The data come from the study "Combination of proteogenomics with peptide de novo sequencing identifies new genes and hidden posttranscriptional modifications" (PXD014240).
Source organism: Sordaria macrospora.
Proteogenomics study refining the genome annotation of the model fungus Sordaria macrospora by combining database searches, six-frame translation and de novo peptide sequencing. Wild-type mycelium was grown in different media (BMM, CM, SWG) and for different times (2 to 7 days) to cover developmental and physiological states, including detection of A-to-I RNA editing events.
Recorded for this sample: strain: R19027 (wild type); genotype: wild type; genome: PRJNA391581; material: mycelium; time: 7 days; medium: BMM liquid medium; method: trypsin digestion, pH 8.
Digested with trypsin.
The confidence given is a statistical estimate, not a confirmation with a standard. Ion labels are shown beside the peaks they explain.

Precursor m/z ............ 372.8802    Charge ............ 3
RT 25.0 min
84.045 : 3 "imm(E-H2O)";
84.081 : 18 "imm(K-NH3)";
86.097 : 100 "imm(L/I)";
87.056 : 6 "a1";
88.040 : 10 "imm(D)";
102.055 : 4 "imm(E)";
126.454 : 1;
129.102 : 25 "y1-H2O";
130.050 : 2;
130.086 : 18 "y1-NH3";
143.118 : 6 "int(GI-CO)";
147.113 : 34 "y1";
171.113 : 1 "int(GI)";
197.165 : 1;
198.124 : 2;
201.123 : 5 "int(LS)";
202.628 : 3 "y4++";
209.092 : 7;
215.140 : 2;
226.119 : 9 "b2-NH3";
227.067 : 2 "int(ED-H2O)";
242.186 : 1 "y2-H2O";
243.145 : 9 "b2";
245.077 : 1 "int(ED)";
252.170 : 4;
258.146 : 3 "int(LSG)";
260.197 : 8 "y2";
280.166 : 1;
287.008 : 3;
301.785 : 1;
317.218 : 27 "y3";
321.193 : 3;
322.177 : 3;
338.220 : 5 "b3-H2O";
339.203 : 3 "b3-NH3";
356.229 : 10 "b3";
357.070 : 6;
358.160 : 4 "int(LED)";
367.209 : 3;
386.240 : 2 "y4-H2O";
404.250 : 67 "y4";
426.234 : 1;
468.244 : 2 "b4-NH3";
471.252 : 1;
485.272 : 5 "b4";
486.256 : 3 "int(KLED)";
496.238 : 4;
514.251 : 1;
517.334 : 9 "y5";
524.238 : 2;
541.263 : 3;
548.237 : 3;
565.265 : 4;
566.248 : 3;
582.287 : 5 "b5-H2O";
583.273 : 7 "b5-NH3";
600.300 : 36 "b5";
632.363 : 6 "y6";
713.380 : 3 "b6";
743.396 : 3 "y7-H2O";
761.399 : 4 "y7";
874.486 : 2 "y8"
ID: NKLEDLSGIK 0.99
Chemical formula: C48H85N13O17; Precursor error: +0.1 ppm; Share of listed intensity explained: 88%; Protein match: Ureidoglycolate hydrolase (SMACR_06276, A0A8S8ZZ13); Species: Sordaria macrospora